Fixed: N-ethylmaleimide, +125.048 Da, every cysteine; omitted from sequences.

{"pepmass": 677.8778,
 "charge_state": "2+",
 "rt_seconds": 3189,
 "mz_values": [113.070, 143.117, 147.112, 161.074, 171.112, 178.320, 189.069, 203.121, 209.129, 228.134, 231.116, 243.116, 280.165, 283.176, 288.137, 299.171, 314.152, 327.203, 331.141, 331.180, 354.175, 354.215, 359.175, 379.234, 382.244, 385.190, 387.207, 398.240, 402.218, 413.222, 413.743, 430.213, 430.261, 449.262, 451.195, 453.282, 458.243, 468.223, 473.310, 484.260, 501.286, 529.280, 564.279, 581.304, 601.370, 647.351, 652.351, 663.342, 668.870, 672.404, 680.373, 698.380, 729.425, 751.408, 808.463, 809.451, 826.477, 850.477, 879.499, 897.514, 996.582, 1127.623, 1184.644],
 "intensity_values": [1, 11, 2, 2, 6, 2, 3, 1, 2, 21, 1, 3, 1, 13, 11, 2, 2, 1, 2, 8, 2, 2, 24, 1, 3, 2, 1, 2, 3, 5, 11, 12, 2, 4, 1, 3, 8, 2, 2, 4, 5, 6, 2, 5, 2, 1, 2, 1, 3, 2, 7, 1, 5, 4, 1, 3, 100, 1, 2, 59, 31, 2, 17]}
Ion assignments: y1 +K = 147.11 | y4 +NLV = 473.31 | y5 +Q = 601.37 | y6 +A = 672.40 | y7 +G = 729.43 | y8 +P = 826.48 | y8^2 = 413.74 | y9 +A = 897.51 | y9^2 = 449.26 | y10 +V = 996.58 | y11 +M = 1127.62 | y12 +G = 1184.64 | b2 +AV = 171.11 | b3 +G = 228.13 | b4 +M = 359.18 | b5 +V = 458.24 | b6 +A = 529.28 | y8-17 = 809.45 | a2 = 143.12 | a4 = 331.18 | a6 = 501.29 | precursor-18^2 = 668.87 | internal-GM-28 = 161.07 | internal-GM = 189.07 | internal-MV-28 = 203.12 | internal-MV = 231.12 | internal-VGM = 288.14 | internal-NLV = 327.20 | internal-PGAQ = 354.18 | internal-VGMV = 387.21 | internal-PGAQN = 468.22 | internal-PGAQNL = 581.30
Top hit: AVGMVAPGAQNLVK (confidence 99%)
Mods: none; Chemical formula: C59H103N17O17S; Calculated mass: 1353.7439 Da; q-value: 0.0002; Measured neutral mass: 1353.741 Da

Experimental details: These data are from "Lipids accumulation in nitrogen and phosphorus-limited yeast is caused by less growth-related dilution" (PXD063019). The study covers Yarrowia lipolytica and Rhodotorula toruloides. Recorded for this sample: strain: IFO0880; material: cells; method: label-free data-dependent acquisition, Orbitrap Fusion Lumos. Protease for the digest: trypsin. Frag. method: HCD.